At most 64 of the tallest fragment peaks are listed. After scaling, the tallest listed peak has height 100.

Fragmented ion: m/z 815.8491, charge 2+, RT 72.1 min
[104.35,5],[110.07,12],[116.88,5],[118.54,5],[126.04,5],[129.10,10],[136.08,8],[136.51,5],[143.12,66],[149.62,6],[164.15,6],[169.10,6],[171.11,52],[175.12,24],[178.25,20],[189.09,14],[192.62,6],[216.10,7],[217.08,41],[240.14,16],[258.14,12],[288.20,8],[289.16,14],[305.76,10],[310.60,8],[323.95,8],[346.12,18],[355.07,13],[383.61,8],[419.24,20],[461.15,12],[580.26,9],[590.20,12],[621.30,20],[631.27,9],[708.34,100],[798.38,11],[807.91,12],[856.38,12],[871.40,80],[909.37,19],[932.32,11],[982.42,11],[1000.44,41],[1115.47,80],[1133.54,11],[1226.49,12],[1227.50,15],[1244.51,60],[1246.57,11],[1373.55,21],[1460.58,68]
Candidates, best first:
1. AVSEEDEYSSDMIR (99%)
Formula: C66H103N17O29S; Monoisotopic mass: 1629.6828 Da; Precursor error: +0.5 ppm; Matched intensity: 74%; Backbone bonds with an ion: 11 of 13; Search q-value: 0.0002; Observed mass: 1629.684 Da; Order not fixed by the main ion series: A1-V2, S10-D11
Interpreted peaks:
- Y immonium, 136.08
- a2, 143.12
- b2, 171.11
- y1, 175.12
- int SE-CO, 189.09
- int SE, 217.08
- b3-H2O, 240.14
- b3, 258.14
- y2, 288.20
- int SEE, 346.12
- y3, 419.24
- int SEED, 461.15
- y5, 621.30
- y6, 708.34
- y7, 871.40
- y8-H2O, 982.42
- y8, 1000.44
- y9, 1115.47
- y10-H2O, 1226.49
- y10-H2O 13C, 1227.50
- y10, 1244.51
- y11, 1373.55
- y12, 1460.58

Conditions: Conditions of this sample: organism: Saccharomyces cerevisiae. Enzyme: trypsin. MS2 fragmentation method: HCD.